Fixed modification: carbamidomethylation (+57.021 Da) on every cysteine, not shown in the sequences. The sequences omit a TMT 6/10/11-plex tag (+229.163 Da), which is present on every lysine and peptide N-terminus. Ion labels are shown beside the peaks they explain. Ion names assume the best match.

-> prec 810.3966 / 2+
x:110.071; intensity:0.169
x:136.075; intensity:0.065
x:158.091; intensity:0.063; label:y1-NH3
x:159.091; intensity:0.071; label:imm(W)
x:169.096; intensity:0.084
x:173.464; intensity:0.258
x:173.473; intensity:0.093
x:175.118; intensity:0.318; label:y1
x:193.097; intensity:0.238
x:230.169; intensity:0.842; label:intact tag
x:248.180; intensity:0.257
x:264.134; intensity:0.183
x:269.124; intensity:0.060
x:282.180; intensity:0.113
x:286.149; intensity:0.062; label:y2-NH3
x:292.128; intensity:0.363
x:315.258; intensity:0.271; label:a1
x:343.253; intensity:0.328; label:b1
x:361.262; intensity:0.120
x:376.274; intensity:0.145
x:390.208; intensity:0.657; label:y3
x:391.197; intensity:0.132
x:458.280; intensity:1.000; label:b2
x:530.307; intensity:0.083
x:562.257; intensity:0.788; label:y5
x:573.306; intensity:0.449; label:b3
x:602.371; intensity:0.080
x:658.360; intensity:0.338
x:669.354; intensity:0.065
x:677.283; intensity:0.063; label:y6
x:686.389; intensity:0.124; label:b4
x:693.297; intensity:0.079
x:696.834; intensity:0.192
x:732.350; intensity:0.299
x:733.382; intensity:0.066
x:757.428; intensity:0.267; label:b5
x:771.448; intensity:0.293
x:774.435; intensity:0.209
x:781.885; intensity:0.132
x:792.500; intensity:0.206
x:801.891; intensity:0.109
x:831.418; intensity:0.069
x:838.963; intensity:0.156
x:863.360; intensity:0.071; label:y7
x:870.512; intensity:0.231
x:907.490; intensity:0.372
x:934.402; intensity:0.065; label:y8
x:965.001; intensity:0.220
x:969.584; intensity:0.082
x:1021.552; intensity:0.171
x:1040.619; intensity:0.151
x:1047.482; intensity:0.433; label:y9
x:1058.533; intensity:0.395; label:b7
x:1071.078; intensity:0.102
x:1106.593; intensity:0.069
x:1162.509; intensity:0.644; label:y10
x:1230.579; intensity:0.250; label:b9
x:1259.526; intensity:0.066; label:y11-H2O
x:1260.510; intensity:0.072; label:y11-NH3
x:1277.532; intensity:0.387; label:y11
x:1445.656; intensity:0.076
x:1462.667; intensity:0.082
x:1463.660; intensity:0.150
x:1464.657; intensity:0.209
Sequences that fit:
1) IN[+0.9840]DLAWDGDSQR	confident, 99%
Mods: deamidation on N2; Elemental formula: C66[13C]4H107N18[15N]O25; Monoisotopic mass: 1618.7790 Da; Precursor error: -0.2 ppm; Bonds covered: 9 of 11; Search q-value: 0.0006; Protein's organism: Chaetomium thermophilum; Neutral mass: 1618.779 Da; Residues the ladder does not order: G8-D9, S10-Q11

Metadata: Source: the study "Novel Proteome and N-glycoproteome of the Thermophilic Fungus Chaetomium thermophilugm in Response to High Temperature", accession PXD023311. Origin (species): Thermochaetoides thermophila. Experimental condition: strain: CGMCC 3.17990; material: mycelium; medium: CCM medium; time: 3 days growth; temperature: 30, 50 and 55 °C mixed in one TMT set; fraction: 1. The digesting enzyme was trypsin. Instrument and fragmentation method: Q Exactive Plus, HCD.